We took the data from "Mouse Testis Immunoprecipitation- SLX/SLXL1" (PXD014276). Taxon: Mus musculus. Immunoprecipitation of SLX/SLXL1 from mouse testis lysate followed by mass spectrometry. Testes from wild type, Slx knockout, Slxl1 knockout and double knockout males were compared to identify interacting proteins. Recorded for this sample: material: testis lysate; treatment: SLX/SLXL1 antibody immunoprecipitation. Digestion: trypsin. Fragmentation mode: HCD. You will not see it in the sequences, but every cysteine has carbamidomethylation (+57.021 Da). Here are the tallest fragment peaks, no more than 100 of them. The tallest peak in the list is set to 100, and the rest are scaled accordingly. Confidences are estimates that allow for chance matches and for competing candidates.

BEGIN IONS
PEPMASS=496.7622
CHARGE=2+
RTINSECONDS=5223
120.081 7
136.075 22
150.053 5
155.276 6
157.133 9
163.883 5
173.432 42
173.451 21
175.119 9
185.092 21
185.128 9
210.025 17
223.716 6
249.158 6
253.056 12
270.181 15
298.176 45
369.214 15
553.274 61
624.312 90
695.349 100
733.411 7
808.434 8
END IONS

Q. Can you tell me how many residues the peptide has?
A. Peptide length = 10 residues.

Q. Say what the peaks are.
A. 175.12 y1+ +R | 553.27 y5+ | 624.31 y6+ +A | 695.35 y7+ +A | 808.43 y8+ +L | 185.09 b2+ +(+42.01)-AA | 298.18 b3+ +L | 369.21 b4+ +A | 270.18 a3+ | 157.13 internal-AL-CO | 185.13 internal-AL | 136.08 immonium Y

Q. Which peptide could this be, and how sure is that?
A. (+42.01)-AALAAGGYTR, 0.99

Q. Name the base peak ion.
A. You are looking at y7+ at m/z 695.349, which corresponds to the last 7 residues (AAGGYTR), charge 1+.